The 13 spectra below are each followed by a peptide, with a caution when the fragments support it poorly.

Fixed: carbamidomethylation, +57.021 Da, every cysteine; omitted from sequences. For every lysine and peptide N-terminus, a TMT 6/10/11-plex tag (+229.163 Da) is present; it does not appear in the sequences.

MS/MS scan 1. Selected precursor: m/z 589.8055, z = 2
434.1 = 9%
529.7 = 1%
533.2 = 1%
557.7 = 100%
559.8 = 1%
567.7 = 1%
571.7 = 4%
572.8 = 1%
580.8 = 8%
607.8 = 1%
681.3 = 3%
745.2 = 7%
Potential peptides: no reliable match

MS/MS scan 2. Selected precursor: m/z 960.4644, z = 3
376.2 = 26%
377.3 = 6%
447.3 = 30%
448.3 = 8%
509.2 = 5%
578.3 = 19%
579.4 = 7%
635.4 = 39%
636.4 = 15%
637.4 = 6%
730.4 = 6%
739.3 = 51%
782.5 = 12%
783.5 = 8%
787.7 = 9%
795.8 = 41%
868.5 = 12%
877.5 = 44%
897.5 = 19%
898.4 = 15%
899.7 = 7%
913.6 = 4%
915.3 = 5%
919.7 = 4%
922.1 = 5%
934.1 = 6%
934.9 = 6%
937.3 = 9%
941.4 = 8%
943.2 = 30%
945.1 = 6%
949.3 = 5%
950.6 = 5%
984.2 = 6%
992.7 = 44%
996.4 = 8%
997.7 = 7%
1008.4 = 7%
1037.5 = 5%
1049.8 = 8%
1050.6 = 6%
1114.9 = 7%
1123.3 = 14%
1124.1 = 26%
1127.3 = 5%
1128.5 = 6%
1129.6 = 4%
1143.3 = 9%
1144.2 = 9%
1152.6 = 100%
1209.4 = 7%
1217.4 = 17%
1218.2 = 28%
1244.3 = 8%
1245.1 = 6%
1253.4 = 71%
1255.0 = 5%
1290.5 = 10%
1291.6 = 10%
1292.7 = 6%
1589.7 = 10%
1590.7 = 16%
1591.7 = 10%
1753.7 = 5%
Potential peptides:
#1 SCASSSNNDPNLIYMVDFGMAK (near certain)
Precursor error: +0.3 ppm; Organism: Saccharomyces cerevisiae
Identified fragments:
mz,ion
376.2,y(1)
447.3,y(2)
578.3,y(3)
635.4,y(4)
782.5,y(5)
897.5,y(6)
996.4,y(7)
1290.5,y(9)
922.1,y(14)++
1037.5,b(8)
1152.6,b(9)
739.3,b(12)++
1589.7,b(13)
795.8,b(13)++
1049.8,b(17)++
1217.4,b(20)++
1123.3,y(18)++ or b(18)++
377.3,y(1) isotope
448.3,y(2) isotope
579.4,y(3) isotope
636.4,y(4) isotope

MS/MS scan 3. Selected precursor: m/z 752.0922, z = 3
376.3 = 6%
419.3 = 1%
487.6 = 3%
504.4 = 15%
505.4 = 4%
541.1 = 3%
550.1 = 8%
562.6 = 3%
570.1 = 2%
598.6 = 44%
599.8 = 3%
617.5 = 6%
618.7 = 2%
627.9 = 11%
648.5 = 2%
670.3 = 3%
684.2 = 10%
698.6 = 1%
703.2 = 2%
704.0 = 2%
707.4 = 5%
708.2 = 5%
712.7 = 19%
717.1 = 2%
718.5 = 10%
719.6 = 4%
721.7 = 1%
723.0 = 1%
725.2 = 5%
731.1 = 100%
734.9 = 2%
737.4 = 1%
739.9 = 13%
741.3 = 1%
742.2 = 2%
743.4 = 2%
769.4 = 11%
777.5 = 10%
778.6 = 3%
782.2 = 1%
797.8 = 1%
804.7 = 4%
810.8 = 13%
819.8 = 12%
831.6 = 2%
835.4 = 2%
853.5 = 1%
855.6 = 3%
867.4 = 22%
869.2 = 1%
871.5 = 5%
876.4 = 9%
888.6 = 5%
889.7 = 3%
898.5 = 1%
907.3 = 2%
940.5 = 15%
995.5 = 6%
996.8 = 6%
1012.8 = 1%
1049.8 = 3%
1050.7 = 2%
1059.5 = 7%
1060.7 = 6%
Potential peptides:
#1 HCLVNGLDDIGITLQK (near certain)
Precursor error: -0.4 ppm; Organism: Saccharomyces cerevisiae
Identified fragments:
mz,ion
376.3,y(1)
504.4,y(2)
617.5,y(3)
718.5,y(4)
831.6,y(5)
888.6,y(6)
684.2,b(10)++
712.7,b(11)++
769.4,b(12)++
819.8,b(13)++
876.4,b(14)++
550.1,y(8)-H2O++
810.8,b(13)-H2O++
867.4,b(14)-H2O++ or b(14)-NH3++
505.4,y(2) isotope
618.7,y(3) isotope
719.6,y(4) isotope
889.7,y(6) isotope

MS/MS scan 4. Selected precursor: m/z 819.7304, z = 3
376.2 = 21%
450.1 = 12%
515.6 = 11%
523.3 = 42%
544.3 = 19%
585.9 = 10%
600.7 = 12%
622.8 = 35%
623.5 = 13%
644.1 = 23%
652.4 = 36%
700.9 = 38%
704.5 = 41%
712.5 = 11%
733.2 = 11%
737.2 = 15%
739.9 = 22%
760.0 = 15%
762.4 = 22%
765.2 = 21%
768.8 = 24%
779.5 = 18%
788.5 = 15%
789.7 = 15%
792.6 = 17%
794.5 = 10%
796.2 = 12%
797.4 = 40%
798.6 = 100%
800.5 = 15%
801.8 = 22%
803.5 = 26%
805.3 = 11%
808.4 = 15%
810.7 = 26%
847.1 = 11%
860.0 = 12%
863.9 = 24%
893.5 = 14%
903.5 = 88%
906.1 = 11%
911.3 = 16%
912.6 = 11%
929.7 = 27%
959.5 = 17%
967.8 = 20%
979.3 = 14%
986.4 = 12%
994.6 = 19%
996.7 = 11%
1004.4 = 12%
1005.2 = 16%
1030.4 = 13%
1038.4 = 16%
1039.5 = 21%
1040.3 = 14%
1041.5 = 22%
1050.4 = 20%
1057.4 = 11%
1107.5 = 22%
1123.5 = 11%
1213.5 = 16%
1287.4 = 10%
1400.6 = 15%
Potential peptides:
#1 QFYQDSCEIQNYEFK (near certain)
Precursor error: -1.2 ppm; Organism: Saccharomyces cerevisiae
Identified fragments:
mz,ion
376.2,y(1)
523.3,y(2)
652.4,y(3)
1057.4,y(6)
585.9,y(7)++
1050.4,y(14)++
796.2,b(4)
911.3,b(5)
1287.4,b(8)
644.1,b(8)++
1400.6,b(9)
700.9,b(9)++
903.5,b(12)++
797.4,y(4)-H2O
1039.5,y(6)-H2O
893.5,b(5)-H2O
765.2,b(10)++ or y(10)-H2O++
1041.5,b(14)++ or y(14)-H2O++

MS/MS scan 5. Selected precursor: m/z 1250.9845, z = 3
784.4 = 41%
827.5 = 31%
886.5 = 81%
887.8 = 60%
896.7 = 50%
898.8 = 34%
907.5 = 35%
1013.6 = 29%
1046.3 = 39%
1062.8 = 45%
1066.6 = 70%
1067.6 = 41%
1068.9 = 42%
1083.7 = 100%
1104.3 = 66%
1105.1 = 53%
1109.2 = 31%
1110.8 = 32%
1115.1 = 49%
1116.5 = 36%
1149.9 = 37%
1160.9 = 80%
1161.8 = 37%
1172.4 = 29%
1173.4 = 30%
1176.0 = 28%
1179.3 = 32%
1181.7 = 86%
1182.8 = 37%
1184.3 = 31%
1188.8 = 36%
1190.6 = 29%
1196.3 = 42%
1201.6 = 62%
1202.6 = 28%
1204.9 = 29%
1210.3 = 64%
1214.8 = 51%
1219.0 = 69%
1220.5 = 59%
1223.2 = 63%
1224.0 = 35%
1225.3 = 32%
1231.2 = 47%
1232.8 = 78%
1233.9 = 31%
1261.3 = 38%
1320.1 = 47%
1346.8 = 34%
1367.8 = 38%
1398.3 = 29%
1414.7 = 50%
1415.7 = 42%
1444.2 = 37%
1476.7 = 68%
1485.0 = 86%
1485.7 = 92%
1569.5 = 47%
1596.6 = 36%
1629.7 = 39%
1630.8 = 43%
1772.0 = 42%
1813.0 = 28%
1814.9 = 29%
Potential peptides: not identified

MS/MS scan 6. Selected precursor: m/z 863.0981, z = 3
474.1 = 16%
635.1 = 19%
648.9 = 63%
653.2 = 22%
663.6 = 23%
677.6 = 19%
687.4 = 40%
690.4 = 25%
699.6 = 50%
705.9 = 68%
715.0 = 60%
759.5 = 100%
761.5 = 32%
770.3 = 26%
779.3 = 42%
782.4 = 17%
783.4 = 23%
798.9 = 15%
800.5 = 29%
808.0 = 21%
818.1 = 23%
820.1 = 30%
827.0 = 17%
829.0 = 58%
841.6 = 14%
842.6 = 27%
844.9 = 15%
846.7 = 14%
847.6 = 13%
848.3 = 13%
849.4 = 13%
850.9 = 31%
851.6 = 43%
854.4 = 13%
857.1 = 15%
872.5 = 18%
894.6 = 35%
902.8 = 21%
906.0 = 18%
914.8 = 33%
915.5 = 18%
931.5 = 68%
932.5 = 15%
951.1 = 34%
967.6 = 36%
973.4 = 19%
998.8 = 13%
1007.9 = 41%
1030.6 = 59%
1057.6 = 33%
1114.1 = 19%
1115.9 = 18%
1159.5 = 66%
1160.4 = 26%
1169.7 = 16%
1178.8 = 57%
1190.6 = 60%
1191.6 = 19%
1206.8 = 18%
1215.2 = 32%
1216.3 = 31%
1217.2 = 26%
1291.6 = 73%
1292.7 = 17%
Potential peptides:
#1 QTANDLTGEHTCVMLNVLEGR (near certain)
Precursor error: -0.3 ppm; Organism: Saccharomyces cerevisiae
Identified fragments:
mz,ion
474.1,y(4)
687.4,y(6)
800.5,y(7)
931.5,y(8)
1030.6,y(9)
1190.6,y(10)
1291.6,y(11)
715.0,y(12)++
808.0,y(14)++
914.8,y(16)++
1115.9,y(20)++
759.5,b(5)
872.5,b(6)
973.4,b(7)
1159.5,b(9)
699.6,b(11)++
829.0,b(13)++
894.6,b(14)++
951.1,b(15)++
1007.9,b(16)++
1057.6,b(17)++
1114.1,b(18)++
1178.8,b(19)++
782.4,y(7)-H2O
783.4,y(7)-NH3
854.4,b(6)-H2O
690.4,b(11)-H2O++
1169.7,b(19)-H2O++
648.9,b(10)++ or y(17)+++
770.3,b(12)-H2O++ or y(13)-H2O++
779.3,y(13)++ or b(12)++
857.1,parent-H2O+++
932.5,y(8) isotope
1160.4,b(9) isotope
1191.6,y(10) isotope
1292.7,y(11) isotope

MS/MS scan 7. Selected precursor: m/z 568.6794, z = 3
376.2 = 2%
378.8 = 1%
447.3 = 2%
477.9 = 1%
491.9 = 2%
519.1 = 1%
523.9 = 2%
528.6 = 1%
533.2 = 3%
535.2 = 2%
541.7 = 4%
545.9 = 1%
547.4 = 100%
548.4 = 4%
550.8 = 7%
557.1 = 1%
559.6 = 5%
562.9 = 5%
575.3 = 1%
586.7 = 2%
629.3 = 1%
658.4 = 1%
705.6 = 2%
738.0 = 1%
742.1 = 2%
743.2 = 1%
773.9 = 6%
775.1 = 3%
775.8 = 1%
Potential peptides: none found

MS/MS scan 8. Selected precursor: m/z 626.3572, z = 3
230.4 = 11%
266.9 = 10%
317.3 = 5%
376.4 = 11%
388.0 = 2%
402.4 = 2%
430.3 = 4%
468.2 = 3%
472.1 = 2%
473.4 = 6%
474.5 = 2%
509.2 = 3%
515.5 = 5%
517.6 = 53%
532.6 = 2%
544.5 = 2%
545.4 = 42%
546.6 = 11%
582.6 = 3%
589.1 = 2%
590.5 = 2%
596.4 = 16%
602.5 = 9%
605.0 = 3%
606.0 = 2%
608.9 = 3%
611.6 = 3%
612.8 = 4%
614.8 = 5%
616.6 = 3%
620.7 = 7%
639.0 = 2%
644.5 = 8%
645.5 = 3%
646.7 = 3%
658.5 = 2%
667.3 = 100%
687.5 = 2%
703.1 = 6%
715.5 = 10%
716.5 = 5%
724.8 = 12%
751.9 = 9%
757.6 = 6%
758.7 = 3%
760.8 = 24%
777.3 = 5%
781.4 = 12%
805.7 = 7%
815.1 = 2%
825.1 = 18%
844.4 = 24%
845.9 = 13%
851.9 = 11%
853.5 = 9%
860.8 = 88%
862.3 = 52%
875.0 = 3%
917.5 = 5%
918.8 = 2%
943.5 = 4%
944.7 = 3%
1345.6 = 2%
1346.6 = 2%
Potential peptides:
#1 SIDGIEVCLERK (near certain)
Precursor error: +0.2 ppm; Organism: Saccharomyces cerevisiae
Identified fragments:
mz,ion
376.4,y(1)
532.6,y(2)
266.9,y(2)++
517.6,y(6)++
667.3,y(9)++
724.8,y(10)++
781.4,y(11)++
317.3,b(1)
430.3,b(2)
545.4,b(3)
602.5,b(4)
715.5,b(5)
844.4,b(6)
943.5,b(7)
608.9,b(9)++
644.5,y(3)-NH3
757.6,y(4)-NH3
402.4,a(2)
546.6,b(3) isotope
645.5,y(3)-NH3 isotope
716.5,b(5) isotope
758.7,y(4)-NH3 isotope
944.7,b(7) isotope

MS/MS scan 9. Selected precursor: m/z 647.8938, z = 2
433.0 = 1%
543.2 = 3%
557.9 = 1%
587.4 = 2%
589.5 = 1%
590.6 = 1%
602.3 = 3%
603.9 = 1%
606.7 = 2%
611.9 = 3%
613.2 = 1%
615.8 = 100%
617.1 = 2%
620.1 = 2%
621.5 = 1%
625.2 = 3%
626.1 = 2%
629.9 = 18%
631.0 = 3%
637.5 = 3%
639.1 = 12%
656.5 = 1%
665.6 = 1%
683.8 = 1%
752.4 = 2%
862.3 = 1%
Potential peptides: not identified

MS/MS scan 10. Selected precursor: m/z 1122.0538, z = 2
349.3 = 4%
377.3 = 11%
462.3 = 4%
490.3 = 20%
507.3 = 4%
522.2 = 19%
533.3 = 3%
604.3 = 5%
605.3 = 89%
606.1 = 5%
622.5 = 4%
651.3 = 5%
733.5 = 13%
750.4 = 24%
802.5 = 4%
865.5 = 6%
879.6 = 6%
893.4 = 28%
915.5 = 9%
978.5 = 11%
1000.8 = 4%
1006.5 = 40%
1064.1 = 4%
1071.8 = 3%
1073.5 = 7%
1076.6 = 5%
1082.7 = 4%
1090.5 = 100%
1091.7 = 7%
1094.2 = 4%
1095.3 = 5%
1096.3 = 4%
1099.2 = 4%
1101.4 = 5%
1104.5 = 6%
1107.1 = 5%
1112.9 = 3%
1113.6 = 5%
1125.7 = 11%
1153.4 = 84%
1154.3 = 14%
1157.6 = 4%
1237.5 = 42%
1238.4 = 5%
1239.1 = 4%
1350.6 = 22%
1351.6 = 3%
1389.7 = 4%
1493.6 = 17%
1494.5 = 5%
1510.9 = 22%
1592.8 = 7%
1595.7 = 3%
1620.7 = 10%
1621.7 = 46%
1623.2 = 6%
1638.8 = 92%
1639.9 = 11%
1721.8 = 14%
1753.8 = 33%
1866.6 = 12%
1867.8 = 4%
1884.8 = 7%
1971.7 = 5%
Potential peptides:
#1 FIDQCLFPNEVEYSPR (near certain)
Precursor error: -0.0 ppm; Organism: Saccharomyces cerevisiae
Identified fragments:
mz,ion
522.2,y(4)
651.3,y(5)
750.4,y(6)
879.6,y(7)
1090.5,y(9)
1237.5,y(10)
1350.6,y(11)
1510.9,y(12)
1638.8,y(13)
1753.8,y(14)
377.3,b(1)
490.3,b(2)
605.3,b(3)
733.5,b(4)
893.4,b(5)
1006.5,b(6)
1153.4,b(7)
1592.8,b(11)
1721.8,b(12)
1884.8,b(13)
1073.5,y(9)-NH3
1620.7,y(13)-H2O
1621.7,y(13)-NH3
349.3,a(1)
462.3,a(2)
865.5,a(5)
978.5,a(6)
1125.7,a(7)
1493.6,b(10) or y(12)-NH3
1112.9,parent-H2O++
1091.7,y(9) isotope
1154.3,b(7) isotope
1238.4,y(10) isotope
1351.6,y(11) isotope
1639.9,y(13) isotope

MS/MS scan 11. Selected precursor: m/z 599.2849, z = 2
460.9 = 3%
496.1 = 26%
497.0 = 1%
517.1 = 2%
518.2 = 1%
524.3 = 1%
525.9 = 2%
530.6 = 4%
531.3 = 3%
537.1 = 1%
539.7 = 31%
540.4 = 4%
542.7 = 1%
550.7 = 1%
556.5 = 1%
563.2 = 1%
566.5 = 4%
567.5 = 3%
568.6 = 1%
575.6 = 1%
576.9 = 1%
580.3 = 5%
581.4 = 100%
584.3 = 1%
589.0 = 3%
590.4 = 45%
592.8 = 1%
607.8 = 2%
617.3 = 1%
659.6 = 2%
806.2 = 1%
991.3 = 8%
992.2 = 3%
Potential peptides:
#1 SVDQM(ox)NAST (very likely)
Precursor error: +0.5 ppm; Organism: Saccharomyces cerevisiae
Identified fragments:
mz,ion
531.3,b(3)
991.3,b(7)
590.4,parent-H2O++
992.2,b(7) isotope

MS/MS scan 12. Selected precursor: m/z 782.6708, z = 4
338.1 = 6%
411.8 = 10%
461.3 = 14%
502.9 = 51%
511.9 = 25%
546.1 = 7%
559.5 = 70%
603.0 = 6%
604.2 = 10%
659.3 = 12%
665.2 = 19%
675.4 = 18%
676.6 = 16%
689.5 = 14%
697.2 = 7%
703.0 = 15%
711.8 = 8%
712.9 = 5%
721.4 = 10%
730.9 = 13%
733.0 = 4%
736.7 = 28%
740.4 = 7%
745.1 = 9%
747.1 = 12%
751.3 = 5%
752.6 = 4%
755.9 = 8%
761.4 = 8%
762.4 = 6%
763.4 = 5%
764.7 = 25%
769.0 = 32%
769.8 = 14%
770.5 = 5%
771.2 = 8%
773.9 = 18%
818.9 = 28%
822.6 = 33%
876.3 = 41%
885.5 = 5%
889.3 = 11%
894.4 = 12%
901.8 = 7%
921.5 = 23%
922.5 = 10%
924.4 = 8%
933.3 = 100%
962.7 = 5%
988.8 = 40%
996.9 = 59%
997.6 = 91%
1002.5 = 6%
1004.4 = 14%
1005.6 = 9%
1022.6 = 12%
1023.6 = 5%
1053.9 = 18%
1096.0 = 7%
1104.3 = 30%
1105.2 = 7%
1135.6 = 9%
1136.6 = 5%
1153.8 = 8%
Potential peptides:
#1 LM(ox)NAFVTIQNDVNAFIDSTKAQGR (near certain)
Precursor error: +0.1 ppm; Organism: Saccharomyces cerevisiae
Identified fragments:
mz,ion
603.0,y(9)++
711.8,y(11)++
769.0,y(12)++
876.3,y(14)++
933.3,y(15)++
996.9,y(16)++
665.2,y(16)+++
1053.9,y(17)++
1104.3,y(18)++
736.7,y(18)+++
1153.8,y(19)++
604.2,b(3)
675.4,b(4)
822.6,b(5)
921.5,b(6)
1022.6,b(7)
1135.6,b(8)
889.3,b(14)++
962.7,b(15)++
770.5,y(5)-H2O
818.9,y(13)++ or y(20)+++
922.5,b(6) isotope
1023.6,b(7) isotope
1136.6,b(8) isotope

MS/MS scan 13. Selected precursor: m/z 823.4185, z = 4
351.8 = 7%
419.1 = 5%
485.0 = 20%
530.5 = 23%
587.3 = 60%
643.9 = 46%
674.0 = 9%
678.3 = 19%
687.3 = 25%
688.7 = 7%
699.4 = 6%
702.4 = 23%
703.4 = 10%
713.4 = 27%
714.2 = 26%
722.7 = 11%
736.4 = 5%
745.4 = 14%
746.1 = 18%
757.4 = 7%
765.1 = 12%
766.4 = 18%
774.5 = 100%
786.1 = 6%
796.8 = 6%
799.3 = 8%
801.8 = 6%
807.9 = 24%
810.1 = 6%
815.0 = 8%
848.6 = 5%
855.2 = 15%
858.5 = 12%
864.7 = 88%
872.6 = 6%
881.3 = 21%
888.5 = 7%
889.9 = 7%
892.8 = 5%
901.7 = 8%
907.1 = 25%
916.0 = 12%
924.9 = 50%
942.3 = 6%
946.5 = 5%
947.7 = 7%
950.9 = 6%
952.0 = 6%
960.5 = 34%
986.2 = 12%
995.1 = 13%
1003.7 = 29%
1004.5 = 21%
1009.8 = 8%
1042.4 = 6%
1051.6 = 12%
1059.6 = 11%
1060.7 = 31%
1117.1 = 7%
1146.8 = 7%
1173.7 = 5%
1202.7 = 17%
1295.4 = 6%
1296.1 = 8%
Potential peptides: no confident match

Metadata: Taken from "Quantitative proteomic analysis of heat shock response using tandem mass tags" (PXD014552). Source organism: Saccharomyces cerevisiae. The fragment scans are low resolution (about ±0.5 m/z).